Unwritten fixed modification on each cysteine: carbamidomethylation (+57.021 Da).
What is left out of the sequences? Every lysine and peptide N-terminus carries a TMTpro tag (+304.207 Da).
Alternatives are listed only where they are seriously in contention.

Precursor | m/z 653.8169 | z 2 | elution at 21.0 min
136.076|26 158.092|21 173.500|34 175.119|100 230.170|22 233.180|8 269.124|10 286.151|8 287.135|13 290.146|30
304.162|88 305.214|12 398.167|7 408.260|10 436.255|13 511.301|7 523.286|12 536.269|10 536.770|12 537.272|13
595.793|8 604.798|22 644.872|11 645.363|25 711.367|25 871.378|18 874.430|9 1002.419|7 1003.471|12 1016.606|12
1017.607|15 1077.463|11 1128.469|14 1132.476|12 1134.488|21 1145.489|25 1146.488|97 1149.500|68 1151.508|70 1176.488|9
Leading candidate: MSTSYEER (very strong, 99%)
Mods: only the fixed ones
Mass error: -0.2 ppm
Matched intensity: 39%
Backbone bonds with an ion: 6 of 7
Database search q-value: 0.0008
Protein: WD repeat-containing protein 7 (Wdr7, Q9ERH3)
Position in protein: 1111-1118
Neutral mass: 1305.619 Da
Peak annotations: 175.119 (y1); 304.162 (y2); 871.378 (y7); 436.255 (b1); 523.286 (b2); 711.367 (b4); 874.430 (b5); 1003.471 (b6); 158.092 (y1-NH3); 286.151 (y2-H2O); 287.135 (y2-NH3); 408.260 (a1); 136.076 (imm. Y); 305.214 (tag ion)

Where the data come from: Organism of origin: Rattus norvegicus. The sample: material: whole brain. Enzyme used for proteolysis: trypsin. Run on Orbitrap Fusion, fragmented with HCD.